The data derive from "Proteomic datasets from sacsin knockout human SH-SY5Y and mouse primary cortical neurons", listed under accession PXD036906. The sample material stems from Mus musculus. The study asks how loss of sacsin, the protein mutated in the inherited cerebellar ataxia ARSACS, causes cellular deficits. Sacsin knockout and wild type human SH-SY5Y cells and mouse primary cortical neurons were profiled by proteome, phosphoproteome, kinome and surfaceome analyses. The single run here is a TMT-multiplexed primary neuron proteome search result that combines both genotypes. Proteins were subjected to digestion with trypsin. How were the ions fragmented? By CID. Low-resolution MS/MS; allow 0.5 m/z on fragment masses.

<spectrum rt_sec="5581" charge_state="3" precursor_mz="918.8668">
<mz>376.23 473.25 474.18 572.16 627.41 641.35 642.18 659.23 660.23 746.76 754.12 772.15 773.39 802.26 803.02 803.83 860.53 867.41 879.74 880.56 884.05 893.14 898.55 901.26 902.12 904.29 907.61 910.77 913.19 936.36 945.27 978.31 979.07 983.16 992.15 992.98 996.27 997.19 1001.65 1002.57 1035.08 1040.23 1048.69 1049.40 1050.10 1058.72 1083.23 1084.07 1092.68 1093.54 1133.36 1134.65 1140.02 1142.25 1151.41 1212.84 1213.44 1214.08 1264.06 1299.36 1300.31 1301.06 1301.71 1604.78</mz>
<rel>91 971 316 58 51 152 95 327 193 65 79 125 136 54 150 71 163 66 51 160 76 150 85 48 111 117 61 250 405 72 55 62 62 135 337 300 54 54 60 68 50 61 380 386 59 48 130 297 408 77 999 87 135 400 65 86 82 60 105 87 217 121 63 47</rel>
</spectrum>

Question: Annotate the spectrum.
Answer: 376.23 y1 +K(+229.16) | 473.25 y2 +P | 572.16 y3 +V | 659.23 y4 +S | 772.15 y5 +I | 1212.84 y18²⁺ | 867.41 b5 | 996.27 b6 +E | 1604.78 b11 | 803.02 b11²⁺ | 910.77 b13²⁺ +NT | 992.15 b14²⁺ +Y | 1048.69 b15²⁺ +I | 978.31 b6-H2O | 1134.65 b7-H2O | 983.16 b14-H2O²⁺ | 1083.23 b16-H2O²⁺ | 913.19 precursor-H2O³⁺ | 474.18 y2 M+1

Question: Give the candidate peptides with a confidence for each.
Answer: (+229.16)-TFYIIEREPLINTYISVPK(+229.16)
Confidence in the match: 0.99

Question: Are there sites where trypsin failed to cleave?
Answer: 1 (after R7).

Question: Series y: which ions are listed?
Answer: y1, y2, y3, y4, y5 and y18.

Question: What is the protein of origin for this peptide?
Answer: Trafficking protein particle complex subunit 5 (Trappc5, Q9CQA1), residues 114 to 132.

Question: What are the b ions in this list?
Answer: b5, b6, b11, b13, b14 and b15.